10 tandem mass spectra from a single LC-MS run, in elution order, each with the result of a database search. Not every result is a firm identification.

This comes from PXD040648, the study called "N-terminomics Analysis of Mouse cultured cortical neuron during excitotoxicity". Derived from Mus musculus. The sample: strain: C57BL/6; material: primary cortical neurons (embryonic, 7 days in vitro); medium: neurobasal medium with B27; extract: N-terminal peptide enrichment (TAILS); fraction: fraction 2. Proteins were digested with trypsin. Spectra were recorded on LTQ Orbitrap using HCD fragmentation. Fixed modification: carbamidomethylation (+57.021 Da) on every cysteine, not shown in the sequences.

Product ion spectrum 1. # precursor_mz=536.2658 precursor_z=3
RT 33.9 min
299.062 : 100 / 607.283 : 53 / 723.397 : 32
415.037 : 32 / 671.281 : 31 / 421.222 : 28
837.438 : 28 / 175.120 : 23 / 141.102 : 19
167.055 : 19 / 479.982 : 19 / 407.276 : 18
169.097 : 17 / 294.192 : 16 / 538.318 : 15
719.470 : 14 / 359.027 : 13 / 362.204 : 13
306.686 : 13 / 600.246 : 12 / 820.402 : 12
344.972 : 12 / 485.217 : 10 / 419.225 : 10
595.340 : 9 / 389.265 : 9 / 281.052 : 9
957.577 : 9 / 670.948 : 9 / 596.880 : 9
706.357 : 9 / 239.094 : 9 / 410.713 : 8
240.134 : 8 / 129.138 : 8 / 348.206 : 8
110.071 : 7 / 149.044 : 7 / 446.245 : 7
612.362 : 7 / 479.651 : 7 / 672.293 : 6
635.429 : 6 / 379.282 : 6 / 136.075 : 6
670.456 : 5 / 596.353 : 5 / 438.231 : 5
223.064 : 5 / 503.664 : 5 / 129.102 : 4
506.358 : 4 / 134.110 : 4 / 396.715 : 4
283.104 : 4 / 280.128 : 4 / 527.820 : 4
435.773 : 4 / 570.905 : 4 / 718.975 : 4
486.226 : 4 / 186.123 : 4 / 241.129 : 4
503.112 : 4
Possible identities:
1) K[Dimethyl]HIMGQNVADYM[Oxidation]R: likely
Peak identities: 110.071 (H immonium), 129.138 (a1), 136.075 (Y immonium), 175.120 (y1), 294.192 (b2), 362.204 (b6²⁺), 379.282 (a3), 389.265 (b3-H2O), 407.276 (b3), 410.713 (b7-NH3²⁺), 419.225 (b7²⁺), 421.222 (y3-CH4SO), 485.217 (y3), 538.318 (b4), 595.340 (b5), 600.246 (y4), 607.283 (y5-CH4SO), 671.281 (y5), 706.357 (y6-CH4SO), 723.397 (b6), 837.438 (b7)

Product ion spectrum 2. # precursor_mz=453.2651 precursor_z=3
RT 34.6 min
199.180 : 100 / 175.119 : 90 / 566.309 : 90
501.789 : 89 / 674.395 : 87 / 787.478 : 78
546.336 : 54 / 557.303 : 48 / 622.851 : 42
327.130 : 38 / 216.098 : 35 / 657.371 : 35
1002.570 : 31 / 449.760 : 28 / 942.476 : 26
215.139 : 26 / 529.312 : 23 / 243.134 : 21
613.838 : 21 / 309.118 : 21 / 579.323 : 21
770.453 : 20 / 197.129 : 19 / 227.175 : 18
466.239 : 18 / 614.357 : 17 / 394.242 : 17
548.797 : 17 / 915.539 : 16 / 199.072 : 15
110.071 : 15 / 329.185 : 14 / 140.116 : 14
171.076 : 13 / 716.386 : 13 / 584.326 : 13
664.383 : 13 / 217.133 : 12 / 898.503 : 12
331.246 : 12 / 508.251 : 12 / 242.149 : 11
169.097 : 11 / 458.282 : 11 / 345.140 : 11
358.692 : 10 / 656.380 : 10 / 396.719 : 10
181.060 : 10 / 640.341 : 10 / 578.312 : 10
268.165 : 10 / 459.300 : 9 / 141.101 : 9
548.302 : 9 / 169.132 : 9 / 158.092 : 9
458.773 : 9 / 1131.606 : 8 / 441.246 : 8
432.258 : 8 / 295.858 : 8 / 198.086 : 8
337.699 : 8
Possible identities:
1) LLESQLQSQK[Dimethyl]R: probable
Modifications: dimethylation on K10 | Mass error: +0.7 ppm | Explained intensity: 72% | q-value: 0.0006
Peak identities: 158.092 (y1-NH3), 175.119 (y1), 198.086 (SQ-H2O internal), 199.180 (a2), 215.139 (LE-CO internal), 216.098 (SQ internal), 227.175 (b2), 242.149 (QL internal), 243.134 (LE internal), 327.130 (ESQ-H2O internal), 329.185 (y5-NH3²⁺), 331.246 (y2), 337.699 (y5²⁺), 345.140 (ESQ internal), 394.242 (y6²⁺), 449.760 (y7-NH3²⁺), 459.300 (y3), 501.789 (y8²⁺), 529.312 (y4-NH3), 546.336 (y4), 557.303 (y9-H2O²⁺), 566.309 (y9²⁺), 622.851 (y10²⁺), 656.380 (y5-H2O), 657.371 (y5-NH3), 674.395 (y5), 770.453 (y6-NH3), 787.478 (y6), 898.503 (y7-NH3), 915.539 (y7), 1002.570 (y8), 1131.606 (y9)

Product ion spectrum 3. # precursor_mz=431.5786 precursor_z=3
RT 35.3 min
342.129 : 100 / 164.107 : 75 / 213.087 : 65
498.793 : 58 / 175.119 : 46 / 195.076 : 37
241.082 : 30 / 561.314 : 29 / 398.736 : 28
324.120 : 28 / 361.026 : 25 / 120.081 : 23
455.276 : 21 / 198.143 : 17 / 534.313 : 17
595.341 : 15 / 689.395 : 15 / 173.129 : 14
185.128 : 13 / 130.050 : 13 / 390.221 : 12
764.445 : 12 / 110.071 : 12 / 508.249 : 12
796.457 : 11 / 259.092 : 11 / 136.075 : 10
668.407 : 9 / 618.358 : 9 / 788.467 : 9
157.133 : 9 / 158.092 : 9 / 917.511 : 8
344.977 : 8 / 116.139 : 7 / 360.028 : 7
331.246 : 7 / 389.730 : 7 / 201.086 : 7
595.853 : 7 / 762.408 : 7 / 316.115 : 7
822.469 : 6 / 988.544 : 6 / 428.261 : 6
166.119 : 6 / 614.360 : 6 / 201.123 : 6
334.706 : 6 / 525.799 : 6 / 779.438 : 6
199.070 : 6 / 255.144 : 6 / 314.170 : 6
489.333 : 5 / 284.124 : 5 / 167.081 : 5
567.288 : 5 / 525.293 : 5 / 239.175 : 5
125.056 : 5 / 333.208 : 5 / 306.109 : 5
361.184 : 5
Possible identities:
1) [Dimethyl]-YLAEVATGEK[Dimethyl]R: likely
Peak identities: 136.075 (Y immonium), 158.092 (y1-NH3), 164.107 (a1), 175.119 (y1), 331.246 (y2), 618.358 (y5), 689.395 (y6), 788.467 (y7), 917.511 (y8), 988.544 (y9)

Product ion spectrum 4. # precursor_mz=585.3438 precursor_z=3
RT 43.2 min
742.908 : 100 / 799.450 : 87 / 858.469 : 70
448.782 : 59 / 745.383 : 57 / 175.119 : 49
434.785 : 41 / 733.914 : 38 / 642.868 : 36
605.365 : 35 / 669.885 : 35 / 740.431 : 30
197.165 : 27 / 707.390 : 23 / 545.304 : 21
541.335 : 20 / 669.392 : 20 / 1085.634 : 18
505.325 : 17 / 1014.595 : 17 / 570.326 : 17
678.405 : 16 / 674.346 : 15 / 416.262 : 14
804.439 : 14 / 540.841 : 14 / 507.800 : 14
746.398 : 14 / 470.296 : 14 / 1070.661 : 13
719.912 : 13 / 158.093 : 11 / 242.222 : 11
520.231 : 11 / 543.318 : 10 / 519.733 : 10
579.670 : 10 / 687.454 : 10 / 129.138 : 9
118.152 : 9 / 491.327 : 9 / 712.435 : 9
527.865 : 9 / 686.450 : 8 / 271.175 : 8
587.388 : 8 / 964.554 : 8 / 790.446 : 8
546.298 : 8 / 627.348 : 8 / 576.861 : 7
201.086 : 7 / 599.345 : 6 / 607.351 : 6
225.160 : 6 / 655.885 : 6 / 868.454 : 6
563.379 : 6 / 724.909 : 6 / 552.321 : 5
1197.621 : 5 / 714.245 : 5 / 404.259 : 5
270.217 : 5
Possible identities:
1) K[Dimethyl]IAEAQAK[Dimethyl]LAEEQLR: likely
2) [Dimethyl]-KIAEAQAK[Dimethyl]LAEEQLR: unlikely
Localization is not certain.
Peak identities (first sequence): 129.138 (a1), 158.093 (y1-NH3), 175.119 (y1), 201.086 (AE internal), 242.222 (a2), 270.217 (b2), 416.262 (y3), 448.782 (b8²⁺), 470.296 (b4), 505.325 (b9²⁺), 507.800 (y8²⁺), 540.841 (b10²⁺), 541.335 (b5), 543.318 (y9²⁺), 545.304 (y4), 579.670 (p-NH3³⁺), 605.365 (b11²⁺), 607.351 (y10²⁺), 642.868 (y11²⁺), 669.392 (b6), 669.885 (b12²⁺), 674.346 (y5), 707.390 (y12²⁺), 712.435 (a7), 724.909 (b13-H2O²⁺), 733.914 (b13²⁺), 740.431 (b7), 742.908 (y13²⁺), 745.383 (y6), 799.450 (y14²⁺), 858.469 (y7), 1014.595 (y8), 1085.634 (y9)

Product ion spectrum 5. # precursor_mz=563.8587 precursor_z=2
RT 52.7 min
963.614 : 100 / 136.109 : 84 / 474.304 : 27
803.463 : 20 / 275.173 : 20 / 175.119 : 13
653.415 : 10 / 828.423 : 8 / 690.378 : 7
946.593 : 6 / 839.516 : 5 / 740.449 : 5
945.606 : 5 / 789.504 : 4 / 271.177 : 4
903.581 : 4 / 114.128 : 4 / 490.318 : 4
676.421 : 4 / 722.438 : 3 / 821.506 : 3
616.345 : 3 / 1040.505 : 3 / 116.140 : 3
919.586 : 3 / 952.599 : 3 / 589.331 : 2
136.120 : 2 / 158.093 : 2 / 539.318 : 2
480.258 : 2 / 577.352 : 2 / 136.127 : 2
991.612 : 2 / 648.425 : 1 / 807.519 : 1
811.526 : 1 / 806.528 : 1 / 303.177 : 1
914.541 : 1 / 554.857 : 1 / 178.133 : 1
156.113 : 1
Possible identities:
1) [Dimethyl:2H(4)]-MK[Dimethyl:2H(4)]LTDSVLR: probable
Modifications: a deuterated dimethyl label on the N-terminus and a deuterated dimethyl label on K2 | Mass error: -0.3 ppm | Explained intensity: 80% | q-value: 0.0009
Peak identities: 136.109 (a1), 158.093 (y1-NH3), 175.119 (y1), 271.177 (y2-NH3), 474.304 (y4), 490.318 (K[Dimethyl:2H(4)]LTD internal), 554.857 (p-H2O²⁺), 589.331 (y5), 653.415 (b5), 690.378 (y6), 722.438 (b6-H2O), 740.449 (b6), 803.463 (y7), 821.506 (b7-H2O), 839.516 (b7), 945.606 (y8-H2O), 946.593 (y8-NH3), 952.599 (b8), 963.614 (y8)

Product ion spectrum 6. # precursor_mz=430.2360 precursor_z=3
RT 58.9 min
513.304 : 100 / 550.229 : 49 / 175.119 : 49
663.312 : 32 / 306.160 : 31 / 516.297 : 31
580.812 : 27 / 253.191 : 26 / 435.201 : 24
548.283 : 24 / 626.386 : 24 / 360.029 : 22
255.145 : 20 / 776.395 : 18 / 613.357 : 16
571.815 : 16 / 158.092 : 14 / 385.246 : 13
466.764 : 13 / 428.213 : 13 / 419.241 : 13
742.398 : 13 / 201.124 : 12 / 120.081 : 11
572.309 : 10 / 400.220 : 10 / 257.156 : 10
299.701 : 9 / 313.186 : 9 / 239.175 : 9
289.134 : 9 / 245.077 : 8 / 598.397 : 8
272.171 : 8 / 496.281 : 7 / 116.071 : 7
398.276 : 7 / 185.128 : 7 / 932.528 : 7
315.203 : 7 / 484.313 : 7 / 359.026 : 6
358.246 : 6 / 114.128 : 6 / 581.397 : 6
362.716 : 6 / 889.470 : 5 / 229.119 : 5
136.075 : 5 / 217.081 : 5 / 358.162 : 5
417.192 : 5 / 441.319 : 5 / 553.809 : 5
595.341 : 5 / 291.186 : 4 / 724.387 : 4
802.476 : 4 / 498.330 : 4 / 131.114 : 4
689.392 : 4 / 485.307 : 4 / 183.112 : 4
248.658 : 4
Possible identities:
1) LK[Dimethyl]QDILDEMR: probable
Modifications: dimethylation on K2 | Mass error: +0.4 ppm | Explained intensity: 54% | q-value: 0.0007
Peak identities: 158.092 (y1-NH3), 175.119 (y1), 201.124 (DI-CO internal), 217.081 (DE-CO internal), 229.119 (DI internal), 245.077 (DE internal), 253.191 (b2-NH3), 257.156 (b4²⁺), 289.134 (y2-NH3), 306.160 (y2), 358.162 (LDE internal), 398.276 (b3), 400.220 (K[Dimethyl]QD internal), 417.192 (y3-H2O), 419.241 (b7-NH3²⁺), 435.201 (y3), 485.307 (a4), 496.281 (b4-NH3), 513.304 (b4), 550.229 (y4), 626.386 (b5), 663.312 (y5), 776.395 (y6)

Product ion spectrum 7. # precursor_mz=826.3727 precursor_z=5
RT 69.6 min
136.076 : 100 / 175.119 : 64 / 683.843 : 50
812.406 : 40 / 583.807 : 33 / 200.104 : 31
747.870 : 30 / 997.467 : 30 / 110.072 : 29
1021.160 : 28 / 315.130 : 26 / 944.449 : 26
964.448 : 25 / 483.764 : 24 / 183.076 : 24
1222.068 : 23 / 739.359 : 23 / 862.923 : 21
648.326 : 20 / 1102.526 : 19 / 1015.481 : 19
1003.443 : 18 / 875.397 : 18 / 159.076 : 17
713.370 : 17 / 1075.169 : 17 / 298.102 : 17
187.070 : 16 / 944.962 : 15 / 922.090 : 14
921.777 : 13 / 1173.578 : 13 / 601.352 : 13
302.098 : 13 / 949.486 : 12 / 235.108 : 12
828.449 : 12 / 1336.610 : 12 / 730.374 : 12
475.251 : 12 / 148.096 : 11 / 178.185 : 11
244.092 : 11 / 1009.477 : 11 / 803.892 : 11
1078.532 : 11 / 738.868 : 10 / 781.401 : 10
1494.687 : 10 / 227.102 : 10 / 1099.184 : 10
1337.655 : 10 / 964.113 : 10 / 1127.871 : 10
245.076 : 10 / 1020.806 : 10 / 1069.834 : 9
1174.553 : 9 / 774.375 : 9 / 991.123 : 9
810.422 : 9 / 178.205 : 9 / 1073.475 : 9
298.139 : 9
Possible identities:
1) AQDADDESAYAVQYRPEAEEYTEQAEAEHVEAAQRR at M+2: confident
Modifications: none | Explained intensity: 71% | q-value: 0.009
Peak identities: 110.072 (H immonium), 136.076 (Y immonium), 159.076 (SA internal), 175.119 (y1), 183.076 (b2-NH3), 187.070 (DA internal), 200.104 (b2), 227.102 (PE internal), 235.108 (AY internal), 244.092 (QD internal), 245.076 (DE internal), 298.102 (b3-NH3), 298.139 (PEA internal), 302.098 (DAD internal), 315.130 (b3), 475.251 (y8-NH3²⁺), 483.764 (y8²⁺), 583.807 (y10²⁺), 601.352 (y5), 648.326 (y11²⁺), 683.843 (y12²⁺), 713.370 (y6-NH3), 738.868 (y13-H2O²⁺), 739.359 (y13-NH3²⁺), 747.870 (y13²⁺), 803.892 (y14-NH3²⁺), 812.406 (y14²⁺), 862.923 (y15²⁺), 944.449 (y16²⁺), 949.486 (y8-NH3), 964.113 (y24³⁺), 964.448 (y24³⁺+i), 1020.806 (y26³⁺), 1073.475 (y18²⁺), 1075.169 (y27³⁺), 1078.532 (y9-NH3), 1127.871 (y29³⁺), 1222.068 (y21²⁺)

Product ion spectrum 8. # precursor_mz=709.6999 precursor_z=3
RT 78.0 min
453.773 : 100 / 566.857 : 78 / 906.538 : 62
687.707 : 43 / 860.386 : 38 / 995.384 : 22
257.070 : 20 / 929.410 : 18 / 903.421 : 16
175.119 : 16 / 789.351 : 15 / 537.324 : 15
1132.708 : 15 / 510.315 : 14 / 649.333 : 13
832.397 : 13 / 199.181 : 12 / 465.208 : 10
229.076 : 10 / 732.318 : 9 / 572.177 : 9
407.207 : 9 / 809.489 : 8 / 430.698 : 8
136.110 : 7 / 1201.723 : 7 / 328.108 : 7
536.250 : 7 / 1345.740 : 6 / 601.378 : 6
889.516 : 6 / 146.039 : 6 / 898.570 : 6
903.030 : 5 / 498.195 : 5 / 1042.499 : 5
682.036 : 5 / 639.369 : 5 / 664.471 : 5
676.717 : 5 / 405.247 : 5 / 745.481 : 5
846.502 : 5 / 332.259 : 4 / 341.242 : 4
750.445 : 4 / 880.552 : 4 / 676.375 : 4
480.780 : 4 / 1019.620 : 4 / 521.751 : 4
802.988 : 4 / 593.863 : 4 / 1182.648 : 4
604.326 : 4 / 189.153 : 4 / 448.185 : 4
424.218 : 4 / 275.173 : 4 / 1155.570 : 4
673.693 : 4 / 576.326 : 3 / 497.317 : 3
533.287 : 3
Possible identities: unknown

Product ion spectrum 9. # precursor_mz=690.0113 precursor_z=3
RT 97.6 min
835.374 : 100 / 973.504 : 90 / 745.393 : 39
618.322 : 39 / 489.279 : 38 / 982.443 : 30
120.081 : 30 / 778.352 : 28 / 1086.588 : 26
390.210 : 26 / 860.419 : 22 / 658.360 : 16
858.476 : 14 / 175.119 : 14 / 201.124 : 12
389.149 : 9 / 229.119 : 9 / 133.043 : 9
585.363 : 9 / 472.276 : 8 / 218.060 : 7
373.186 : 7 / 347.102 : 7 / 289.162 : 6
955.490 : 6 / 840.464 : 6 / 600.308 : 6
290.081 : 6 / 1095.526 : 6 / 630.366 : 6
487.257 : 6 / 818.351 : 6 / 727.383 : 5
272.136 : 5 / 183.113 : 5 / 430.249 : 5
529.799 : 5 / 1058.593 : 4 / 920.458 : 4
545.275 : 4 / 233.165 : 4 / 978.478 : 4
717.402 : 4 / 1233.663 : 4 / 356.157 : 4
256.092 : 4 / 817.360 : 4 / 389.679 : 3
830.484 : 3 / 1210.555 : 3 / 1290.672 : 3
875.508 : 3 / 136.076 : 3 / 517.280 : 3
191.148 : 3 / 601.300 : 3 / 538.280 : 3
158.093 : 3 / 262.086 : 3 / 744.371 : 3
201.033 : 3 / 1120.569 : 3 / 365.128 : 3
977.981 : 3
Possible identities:
1) LDCLK[Dimethyl]SLDLFGCEVTNR: likely
2) LDCK[Dimethyl]LSLDLFGCEVTNR: unlikely
The order of two neighbouring residues is in doubt.
Peak identities (first sequence): 120.081 (F immonium), 133.043 (C(cam) immonium), 158.093 (y1-NH3), 175.119 (y1), 201.124 (a2), 218.060 (GC internal), 229.119 (b2), 262.086 (CE-CO internal), 272.136 (y2-NH3), 289.162 (y2), 290.081 (CE internal), 347.102 (GCE internal), 365.128 (FGC internal), 373.186 (y3-NH3), 389.149 (b3), 389.679 (y6²⁺), 390.210 (y3), 430.249 (CLK[Dimethyl] internal), 472.276 (K[Dimethyl]SLD internal), 487.257 (b8²⁺), 489.279 (y4), 517.280 (CLK[Dimethyl]S internal), 545.275 (DCLK[Dimethyl] internal), 600.308 (y5-H2O), 601.300 (y5-NH3), 618.322 (y5), 630.366 (a5), 658.360 (b5), 717.402 (a6), 727.383 (b6-H2O), 745.393 (b6), 778.352 (y6), 817.360 (y7-H2O), 818.351 (y7-NH3), 830.484 (a7), 835.374 (y7), 840.464 (b7-H2O), 858.476 (b7), 920.458 (y15²⁺), 955.490 (b8-H2O), 973.504 (b8), 977.981 (y16²⁺), 978.478 (y16²⁺+i), 982.443 (y8), 1058.593 (a9), 1086.588 (b9), 1095.526 (y9), 1210.555 (y10), 1233.663 (b10), 1290.672 (b11)

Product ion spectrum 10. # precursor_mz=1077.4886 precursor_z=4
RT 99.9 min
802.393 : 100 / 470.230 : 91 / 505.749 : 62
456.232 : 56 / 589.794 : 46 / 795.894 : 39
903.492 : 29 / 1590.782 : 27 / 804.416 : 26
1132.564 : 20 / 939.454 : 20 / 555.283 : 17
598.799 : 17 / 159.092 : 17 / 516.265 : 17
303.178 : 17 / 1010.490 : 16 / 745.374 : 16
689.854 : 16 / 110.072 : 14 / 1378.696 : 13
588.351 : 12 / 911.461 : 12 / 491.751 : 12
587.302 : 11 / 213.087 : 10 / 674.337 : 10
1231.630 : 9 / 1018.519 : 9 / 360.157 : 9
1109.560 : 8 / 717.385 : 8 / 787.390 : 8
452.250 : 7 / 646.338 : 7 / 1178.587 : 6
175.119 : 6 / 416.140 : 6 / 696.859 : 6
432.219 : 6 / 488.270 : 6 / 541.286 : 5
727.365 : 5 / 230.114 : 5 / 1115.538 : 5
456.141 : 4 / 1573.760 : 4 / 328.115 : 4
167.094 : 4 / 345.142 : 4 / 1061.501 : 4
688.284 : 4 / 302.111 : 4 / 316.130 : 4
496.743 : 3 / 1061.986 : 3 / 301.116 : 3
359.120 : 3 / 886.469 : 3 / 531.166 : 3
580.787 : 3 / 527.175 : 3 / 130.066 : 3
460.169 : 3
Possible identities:
1) [Dimethyl]-M[Oxidation]WK[Dimethyl]ASAGHAVSITQDDGGADDWETDPDFVNDVSEK[Dimethyl]EQR: possible
Peak identities: 110.072 (H immonium), 159.092 (W immonium), 175.119 (y1), 230.114 (ASA internal), 301.116 (DGGA internal), 303.178 (y2), 328.115 (DPD internal), 345.142 (TQD internal), 359.120 (QDD internal), 360.157 (PDF internal), 416.140 (QDDG internal), 432.219 (y3), 452.250 (y7²⁺), 460.169 (TQDD internal), 588.351 (y4), 689.854 (y11²⁺), 717.385 (y5), 787.390 (b7-NH3), 795.894 (y13²⁺), 804.416 (b7), 886.469 (y7-NH3), 903.492 (y7), 1018.519 (y8), 1061.501 (y17²⁺), 1115.538 (y9-NH3), 1132.564 (y9), 1231.630 (y10), 1378.696 (y11), 1573.760 (y13-NH3), 1590.782 (y13)